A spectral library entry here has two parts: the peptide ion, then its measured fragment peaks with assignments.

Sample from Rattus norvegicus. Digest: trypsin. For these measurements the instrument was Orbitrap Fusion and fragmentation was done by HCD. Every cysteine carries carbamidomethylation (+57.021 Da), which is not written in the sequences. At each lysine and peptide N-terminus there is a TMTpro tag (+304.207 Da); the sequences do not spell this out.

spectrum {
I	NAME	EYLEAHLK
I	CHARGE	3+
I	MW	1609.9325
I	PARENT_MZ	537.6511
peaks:
(120.081 69),(136.076 115) Imm-Y,(156.077 68),(166.061 44),(173.501 158),
(175.119 93),(181.108 96) AH-CO internal,(192.077 66),(209.103 190) AH internal,(223.155 141) HL-CO internal,
(230.170 146),(233.180 70),(249.159 30),(251.150 93) HL internal,(285.670 49),
(294.097 90),(303.201 87),(305.214 230) whole tag,(322.187 31) AHL internal,(323.224 54),
(338.146 41) EAH internal,(351.235 181) y3++,(359.742 36),(379.186 71),(388.288 113),
(401.722 73),(404.283 33),(406.262 64) a1,(407.181 38),(434.257 316) b1,
(442.272 42) y5-H2O++,(451.320 1000) y1,(465.752 45),(497.282 86),(506.287 686),
(510.277 74),(524.776 38),(532.341 152),(533.260 107),(534.284 49),
(564.404 755) y2,(569.325 74) a2,(579.266 34),(588.366 34),(597.320 535) b2,
(605.394 65),(607.317 35),(653.359 38),(682.410 65) a3,(701.462 131) y3,
(710.404 358) b3,(726.406 40),(728.410 41),(772.500 54) y4,(795.453 32),
(811.452 78) a4,(839.446 448) b4,(851.435 53),(855.447 47),(856.450 55),
(882.488 40) a5,(901.542 44) y5,(910.483 417) b5,(1153.599 34)
}
Conf.: 0.99

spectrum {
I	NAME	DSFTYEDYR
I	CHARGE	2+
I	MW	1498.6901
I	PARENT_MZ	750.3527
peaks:
(136.076 120) Imm-Y,(146.060 12),(157.108 12) y1-H2O,(158.092 50) y1-NH3,(173.501 40),
(175.119 196) y1,(206.092 47),(230.170 61),(232.177 10),(233.180 27),
(237.123 13) TY-CO internal,(251.102 33),(265.118 22) TY internal,(278.150 11),(279.134 12),
(293.113 13) YE internal,(305.214 35) whole tag,(320.172 12) y2-H2O,(321.156 103) y2-NH3,(323.225 10),
(338.182 1000) y2,(348.166 12),(392.246 14) a1,(406.262 18),(408.140 15) YED internal,
(419.257 14),(420.241 84) b1,(436.183 18) y3-NH3,(451.320 22),(453.209 45) y3,
(502.262 16),(507.273 36) b2,(509.188 11) TYED internal,(519.345 14),(562.352 10),
(574.309 18),(626.347 18) a3,(632.431 11),(654.342 41) b3,(727.394 12) a4,
(737.378 16) b4-H2O,(738.382 21),(746.319 12),(755.389 42) b4,(919.455 13),
(994.433 15),(1048.498 18),(1063.455 14),(1080.463 46) y8,(1081.466 163),
(1162.522 28) b7,(1163.526 66),(1196.492 11),(1271.537 15),(1322.542 23),
(1325.551 12),(1326.556 20),(1327.561 24),(1339.563 59),(1340.563 96),
(1343.574 65),(1344.578 82),(1345.581 113)
}
Conf.: 0.99

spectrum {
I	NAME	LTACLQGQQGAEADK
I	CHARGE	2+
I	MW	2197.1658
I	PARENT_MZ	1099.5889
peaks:
(138.055 106),(173.498 415),(173.502 234),(175.119 97),(204.087 91),
(222.255 67),(230.170 438),(233.180 133),(233.378 64),(233.754 77),
(238.400 69),(271.435 65),(287.640 68),(289.161 103),(294.033 66),
(305.214 536) whole tag,(348.257 131),(360.134 65),(376.252 281),(388.288 140),
(390.304 242) a1,(404.282 145),(408.476 63),(418.299 628) b1,(451.320 1000) y1,
(463.045 70),(475.320 240),(490.601 70),(501.336 97) b2-H2O,(519.346 395) b2,
(562.388 74) a3,(566.347 239) y2,(572.373 91) b3-H2O,(590.383 173) b3,(635.350 245),
(637.385 273) y3,(643.434 67),(659.403 185),(675.378 75),(699.910 66),
(714.306 78),(722.417 144) a4,(750.414 483) b4,(766.390 154),(766.427 86) y4,
(788.347 72),(835.505 91) a5,(837.460 68) y5,(841.515 80),(863.497 224) b5,
(879.473 102),(880.525 112),(894.486 387) y6,(991.557 209) b6,(1003.641 237),
(1022.541 170) y7,(1029.505 96),(1049.795 79),(1091.084 84) precursor-NH3++,(1144.386 80),
(1176.634 113) b8,(1207.621 236) y9,(1304.667 71),(1513.985 68)
}
Conf.: 0.99

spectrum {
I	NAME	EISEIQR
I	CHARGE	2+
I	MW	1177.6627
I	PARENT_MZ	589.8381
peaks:
(154.061 54),(158.092 147) y1-NH3,(171.076 85),(173.498 56),(175.119 1000) y1,
(199.071 51),(217.082 68),(226.119 42),(227.103 48),(230.170 156),
(233.180 49),(242.150 94),(252.098 40),(255.145 119),(268.140 121),
(269.124 138),(272.172 364),(284.160 42),(286.151 273) y2-NH3,(294.145 38),
(303.177 127) y2,(305.214 66) whole tag,(312.155 121) ISE-H2O internal,(330.166 94) ISE internal,(382.209 54),
(399.235 96) y3-NH3,(406.262 79) a1,(416.261 449) y3,(418.228 42),(418.729 67),
(434.257 327) b1,(498.267 140),(519.346 36) a2,(521.289 89),(545.304 64) y4,
(547.341 178) b2,(597.335 42),(598.338 43),(616.362 82) b3-H2O,(622.336 41),
(632.336 101) y5,(634.373 177) b3,(735.420 97) a4,(745.419 307) y6,(763.415 596) b4,
(794.421 69),(874.463 37),(876.499 135) b5,(931.484 59),(946.497 37),
(949.506 101),(1000.509 113),(1001.510 124),(1003.519 85),(1004.520 86),
(1005.524 105),(1006.528 160),(1017.533 437),(1018.533 747),(1021.543 600),
(1022.547 652),(1023.551 836),(1047.531 49),(1048.535 60)
}
Conf.: 0.99

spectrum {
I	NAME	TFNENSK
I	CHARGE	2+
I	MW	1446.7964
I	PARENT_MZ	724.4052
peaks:
(136.062 352),(136.076 78),(152.057 419),(173.150 131),(173.497 123),
(173.501 377),(175.119 265),(229.129 81),(230.170 1000),(232.177 167),
(233.180 425),(248.193 83),(254.149 76),(277.219 76),(305.214 862) whole tag,
(312.049 187),(323.225 268),(330.060 94),(362.236 135),(378.267 189) a1,
(388.288 320),(406.262 690) b1,(434.257 87),(451.320 613) y1,(457.250 109),
(472.287 80),(525.335 112) a2,(538.351 552) y2,(548.372 100),(553.330 295) b2,
(582.358 85),(589.327 80),(611.341 844),(628.317 117),(635.368 78) y3-NH3,
(639.325 84),(652.394 470) y3,(667.373 506) b3,(668.361 83),(715.399 78) precursor-H2O++,
(715.895 187) precursor-NH3++,(768.419 140) a4,(781.437 211) y4,(796.416 262) b4,(820.419 82),
(842.508 146),(895.479 227) y5,(910.458 378) b5,(969.496 108) a6,(997.487 176) b6,
(1015.497 116),(1042.546 187) y6,(1143.593 169),(1218.645 145),(1269.648 157),
(1270.641 179),(1272.655 112),(1274.661 224),(1275.660 265),(1286.665 399),
(1287.664 951),(1290.675 526),(1291.679 576),(1292.684 879)
}
Conf.: 0.99